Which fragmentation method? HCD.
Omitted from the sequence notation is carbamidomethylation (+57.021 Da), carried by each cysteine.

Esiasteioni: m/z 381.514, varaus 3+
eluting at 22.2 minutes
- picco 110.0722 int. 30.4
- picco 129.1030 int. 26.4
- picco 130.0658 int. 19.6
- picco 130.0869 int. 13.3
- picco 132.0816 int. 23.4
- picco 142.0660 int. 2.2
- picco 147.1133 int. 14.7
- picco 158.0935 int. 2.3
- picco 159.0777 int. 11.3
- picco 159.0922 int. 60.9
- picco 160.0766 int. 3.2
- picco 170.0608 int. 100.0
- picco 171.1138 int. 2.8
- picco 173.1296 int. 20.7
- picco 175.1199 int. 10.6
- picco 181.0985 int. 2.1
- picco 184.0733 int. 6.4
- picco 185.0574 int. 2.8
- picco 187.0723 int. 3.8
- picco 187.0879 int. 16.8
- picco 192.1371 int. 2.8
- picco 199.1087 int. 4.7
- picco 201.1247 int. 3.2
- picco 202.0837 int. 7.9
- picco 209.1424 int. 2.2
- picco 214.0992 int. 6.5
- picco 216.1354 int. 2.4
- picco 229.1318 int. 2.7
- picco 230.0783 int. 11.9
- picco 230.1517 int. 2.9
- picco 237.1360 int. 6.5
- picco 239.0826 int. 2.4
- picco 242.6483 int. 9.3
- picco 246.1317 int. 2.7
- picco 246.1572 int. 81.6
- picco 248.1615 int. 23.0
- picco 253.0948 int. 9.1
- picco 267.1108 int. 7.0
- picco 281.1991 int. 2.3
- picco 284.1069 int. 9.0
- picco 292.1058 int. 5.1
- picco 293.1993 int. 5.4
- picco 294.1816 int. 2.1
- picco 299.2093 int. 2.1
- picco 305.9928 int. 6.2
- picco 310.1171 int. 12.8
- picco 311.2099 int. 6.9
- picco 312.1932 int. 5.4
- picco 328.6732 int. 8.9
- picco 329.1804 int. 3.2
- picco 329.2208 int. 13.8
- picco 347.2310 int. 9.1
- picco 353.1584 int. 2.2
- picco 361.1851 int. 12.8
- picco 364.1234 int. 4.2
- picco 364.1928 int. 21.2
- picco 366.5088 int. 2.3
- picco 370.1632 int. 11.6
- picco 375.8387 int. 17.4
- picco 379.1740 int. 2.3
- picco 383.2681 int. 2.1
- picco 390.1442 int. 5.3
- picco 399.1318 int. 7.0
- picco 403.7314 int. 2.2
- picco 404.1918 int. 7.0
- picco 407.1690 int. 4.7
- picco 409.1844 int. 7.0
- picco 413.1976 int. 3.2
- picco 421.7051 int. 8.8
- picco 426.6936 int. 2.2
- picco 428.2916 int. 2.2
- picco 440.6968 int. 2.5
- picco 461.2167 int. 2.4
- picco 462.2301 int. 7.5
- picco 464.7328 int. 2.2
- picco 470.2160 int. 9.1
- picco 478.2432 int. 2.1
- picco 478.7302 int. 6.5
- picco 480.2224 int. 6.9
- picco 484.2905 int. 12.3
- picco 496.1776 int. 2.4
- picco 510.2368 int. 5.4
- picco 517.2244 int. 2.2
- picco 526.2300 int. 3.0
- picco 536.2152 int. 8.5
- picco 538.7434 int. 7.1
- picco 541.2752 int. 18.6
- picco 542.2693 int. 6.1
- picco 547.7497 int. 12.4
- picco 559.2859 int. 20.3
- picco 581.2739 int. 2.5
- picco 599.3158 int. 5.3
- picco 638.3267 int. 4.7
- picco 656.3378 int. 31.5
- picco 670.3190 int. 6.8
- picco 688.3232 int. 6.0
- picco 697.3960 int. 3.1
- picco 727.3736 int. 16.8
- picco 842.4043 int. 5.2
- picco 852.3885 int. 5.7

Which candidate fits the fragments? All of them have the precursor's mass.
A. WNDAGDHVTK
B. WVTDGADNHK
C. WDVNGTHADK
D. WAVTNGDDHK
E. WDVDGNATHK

A fits best. b and y ions matched to peaks: 13 for A, 2 for B, 2 for C, 2 for D and 2 for E.

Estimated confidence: 99%
Peak annotations: 110.0722 (imm H), 129.1030 (y1-H2O), 130.0869 (y1-NH3), 147.1133 (y1), 159.0922 (imm W), 230.1517 (y2-H2O), 242.6483 (y4^2), 248.1615 (y2), 284.1069 (b2-NH3), 310.1171 (internal GDH), 328.6732 (y6^2), 329.2208 (y3-H2O), 347.2310 (y3), 364.1928 (y7^2), 375.8387 (p-NH3^3), 390.1442 (b7-NH3^2), 399.1318 (b3-NH3), 409.1844 (internal GDHV), 421.7051 (y8^2), 470.2160 (y9-NH3^2), 478.7302 (y9^2), 484.2905 (y4), 599.3158 (y5), 638.3267 (y6-H2O), 656.3378 (y6), 727.3736 (y7), 842.4043 (y8)